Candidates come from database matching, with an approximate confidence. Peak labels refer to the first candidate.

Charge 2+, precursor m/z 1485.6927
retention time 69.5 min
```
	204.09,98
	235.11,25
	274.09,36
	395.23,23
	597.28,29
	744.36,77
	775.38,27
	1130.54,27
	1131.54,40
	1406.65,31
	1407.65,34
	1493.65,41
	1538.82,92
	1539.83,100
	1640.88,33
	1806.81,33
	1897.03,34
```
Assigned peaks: {"y3+ +TFK": 395.23, "y5+ +SD": 597.28, "y6+ +F": 744.36, "y10+": 1130.54, "y12+ +FE": 1406.65, "y16+": 1806.81, "b6-H2O+": 775.38, "y12+ isotope": 1407.65}
Likeliest peptide: LKIYDC(+57.02)ELEDVADFEGLTDFSDTFK (confidence 90%)
Chemical formula: C133H196N28O47S; Theoretical neutral mass: 2969.3528 Da; Precursor mass error: +6.1 ppm; Intensity explained: 36%; Backbone bonds with an ion: 6 of 24; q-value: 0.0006; Protein match: Myoferlin (Myof, Q69ZN7); Residues: 1465-1489

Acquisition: Species: Mus musculus. Sample conditions: strain: GAN-KP gastric cancer cells; material: extracellular vesicles from conditioned medium. Protein cleavage by trypsin. Measured on Q Exactive.